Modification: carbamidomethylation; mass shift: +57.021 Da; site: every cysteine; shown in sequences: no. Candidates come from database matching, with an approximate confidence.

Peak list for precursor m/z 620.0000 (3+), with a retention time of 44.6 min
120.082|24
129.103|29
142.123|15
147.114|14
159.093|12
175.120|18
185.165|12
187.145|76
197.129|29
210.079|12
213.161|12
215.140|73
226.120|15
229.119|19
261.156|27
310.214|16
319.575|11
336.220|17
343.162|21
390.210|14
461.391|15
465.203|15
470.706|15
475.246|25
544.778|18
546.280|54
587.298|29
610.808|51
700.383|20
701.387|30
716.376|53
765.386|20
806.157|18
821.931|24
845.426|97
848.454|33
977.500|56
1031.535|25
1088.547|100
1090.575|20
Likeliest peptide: ITIVENVGSVEGLAYHR as its M+1 isotope
Reliability: strong
Close rivals: ITIVEN[Deamidated]VGSVEGLAYHR [very weak]
Modified residues: none; Matched intensity: 59%; Cleavages seen: 9 of 16; Protein's organism: Homo sapiens; Precursor neutral mass: 1856.978 Da (M+1 peak); Order not shown by the fragments: I1-T2, V4-V7, S9-V10, G12-L13, Y15-H16
Identified fragments (top candidate):
175.12	y1
475.25	y3
546.28	y4
716.38	y6
845.43	y7
1031.54	y9
1088.55	y10
544.78	y10++
765.39	y14++
821.93	y15++
215.14	b2
197.13	b2-H2O
310.21	b3-H2O
187.15	a2
185.17	int. IV-CO
213.16	int. IV
229.12	int. VE
343.16	int. VEN

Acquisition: The sample is from Homo sapiens. Proteins were proteolysed with trypsin. Precursors were fragmented using HCD.